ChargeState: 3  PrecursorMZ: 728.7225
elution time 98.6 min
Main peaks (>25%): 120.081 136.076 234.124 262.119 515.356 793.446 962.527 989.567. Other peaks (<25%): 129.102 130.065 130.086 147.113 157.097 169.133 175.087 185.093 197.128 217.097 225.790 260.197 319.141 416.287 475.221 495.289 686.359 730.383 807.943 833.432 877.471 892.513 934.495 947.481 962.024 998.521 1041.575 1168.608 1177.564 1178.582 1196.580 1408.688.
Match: NFGLFRPDFTPVYDVGVLK
Reliability: very strong, 99%
Also possible: none
Elemental formula: C105H154N24O27; Calculated mass: 2183.1415 Da; Error: +1.9 ppm; Bond coverage: 10 of 18; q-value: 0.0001; Measured neutral mass: 2183.146 Da
Matched peaks: 120.081 [immonium F], 129.102 [y_1-H2O], 130.086 [y_1-NH3], 136.076 [immonium Y], 147.113 [y_1], 157.097 [internal VG], 169.133 [internal PV-CO], 197.128 [internal PV], 234.124 [a_2], 260.197 [y_2], 262.119 [b_2], 319.141 [b_3], 416.287 [y_4], 475.221 [internal PVYD], 495.289 [y_9^2], 515.356 [y_5], 793.446 [y_7], 892.513 [y_8], 947.481 [b_8], 962.024 [y_17^2], 962.527 [y_17^2 isotope], 989.567 [y_9]

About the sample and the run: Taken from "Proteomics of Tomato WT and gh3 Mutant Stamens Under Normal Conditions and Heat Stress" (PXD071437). Derived from Solanum lycopersicum. Enzyme: trypsin. For these measurements the instrument was Q Exactive.